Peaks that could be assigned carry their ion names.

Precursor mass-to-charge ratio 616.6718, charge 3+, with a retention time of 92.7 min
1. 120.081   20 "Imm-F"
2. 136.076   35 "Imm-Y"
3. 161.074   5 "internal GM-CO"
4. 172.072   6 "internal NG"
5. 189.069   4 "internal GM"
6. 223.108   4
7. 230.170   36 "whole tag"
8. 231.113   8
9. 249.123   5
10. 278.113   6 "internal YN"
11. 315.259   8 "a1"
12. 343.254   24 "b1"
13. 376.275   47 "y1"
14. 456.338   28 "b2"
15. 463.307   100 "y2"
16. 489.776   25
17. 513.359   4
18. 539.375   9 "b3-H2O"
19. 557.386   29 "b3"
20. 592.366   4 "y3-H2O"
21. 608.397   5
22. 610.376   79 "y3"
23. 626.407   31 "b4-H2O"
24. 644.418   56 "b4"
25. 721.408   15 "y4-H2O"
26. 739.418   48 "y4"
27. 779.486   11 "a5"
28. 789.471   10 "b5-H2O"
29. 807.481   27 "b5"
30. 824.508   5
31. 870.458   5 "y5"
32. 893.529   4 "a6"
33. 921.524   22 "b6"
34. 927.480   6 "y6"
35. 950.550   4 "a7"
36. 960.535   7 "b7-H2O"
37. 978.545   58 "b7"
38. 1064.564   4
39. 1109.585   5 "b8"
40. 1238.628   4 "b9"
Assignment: [TMT6plex]-LLTSYNGMEFSK[TMT6plex] (very strong)
Modifications: a TMT 6/10/11-plex tag on the N-terminus and a TMT 6/10/11-plex tag on K12; Theoretical neutral mass: 1846.9905 Da; Precursor error: +1.7 ppm; Matched intensity: 93%; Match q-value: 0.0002; Source protein: mitogen-activated protein kinase kinase (Mkk4, Q7KPX5); Taxon: Drosophila melanogaster; Measured neutral mass: 1846.994 Da

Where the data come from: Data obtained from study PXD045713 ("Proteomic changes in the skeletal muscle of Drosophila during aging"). Taxon: Drosophila melanogaster. Sample conditions: run type: fraction series; strain: w1118; material: thorax (skeletal muscle), male; mixed conditions: age 1 week and 8 weeks; fraction: 9. Protein cleavage by trypsin. Data were collected with HCD fragmentation on Orbitrap Fusion.